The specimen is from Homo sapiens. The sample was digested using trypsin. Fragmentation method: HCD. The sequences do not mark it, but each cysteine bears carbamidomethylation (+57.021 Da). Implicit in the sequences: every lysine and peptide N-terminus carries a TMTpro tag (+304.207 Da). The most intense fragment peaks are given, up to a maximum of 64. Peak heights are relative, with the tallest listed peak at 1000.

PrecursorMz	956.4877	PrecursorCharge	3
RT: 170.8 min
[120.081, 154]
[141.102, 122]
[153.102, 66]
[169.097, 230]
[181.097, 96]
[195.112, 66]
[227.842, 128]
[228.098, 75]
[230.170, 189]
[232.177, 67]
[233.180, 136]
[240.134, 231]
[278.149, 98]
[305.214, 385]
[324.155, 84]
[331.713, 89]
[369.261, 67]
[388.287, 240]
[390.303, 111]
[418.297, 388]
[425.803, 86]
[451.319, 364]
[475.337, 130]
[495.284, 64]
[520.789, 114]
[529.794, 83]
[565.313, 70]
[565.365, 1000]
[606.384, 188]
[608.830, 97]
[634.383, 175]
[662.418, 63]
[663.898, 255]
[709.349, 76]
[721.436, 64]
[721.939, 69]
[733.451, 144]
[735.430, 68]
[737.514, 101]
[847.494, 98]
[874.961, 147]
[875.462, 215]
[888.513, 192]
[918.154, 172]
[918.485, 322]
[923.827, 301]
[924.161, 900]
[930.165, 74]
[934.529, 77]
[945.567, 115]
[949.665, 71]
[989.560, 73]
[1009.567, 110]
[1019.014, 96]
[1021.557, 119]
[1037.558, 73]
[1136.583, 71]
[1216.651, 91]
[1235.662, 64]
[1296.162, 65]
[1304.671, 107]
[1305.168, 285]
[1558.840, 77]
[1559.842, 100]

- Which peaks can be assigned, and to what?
  565.365,y2
924.161,precursor-H3PO4³⁺ iso1
305.214,tag ion
451.319,y1
918.485,b10²⁺
923.827,precursor-H3PO4³⁺
663.898,b6²⁺
875.462,b9²⁺ iso1
606.384,b5²⁺
634.383,y3-H3PO4
120.081,immonium F
874.961,b9²⁺
733.451,y4-H3PO4
475.337,b3²⁺
1021.557,y7-H3PO4
737.514,b1
847.494,y5-H3PO4
1019.014,b12²⁺
425.803,b2²⁺
934.529,y6-H3PO4
949.665,b3
1136.583,y8-H3PO4
369.261,b1²⁺

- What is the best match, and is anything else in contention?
  - KLVFDDFCDSSNVS(ph)NK, 0.99

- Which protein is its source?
  ORC ubiquitin ligase 1 (OBI1, Q5W0B1), residues 425 to 440.

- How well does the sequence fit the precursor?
  The calculated m/z comes out at 956.4871, for an error of +0.7 ppm.

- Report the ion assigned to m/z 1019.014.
  The identity of the m/z 1019.014 peak is b12²⁺: the first 12 residues (KLVFDDFCDSSN), charge 2+.

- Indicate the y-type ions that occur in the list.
  y1 and y2.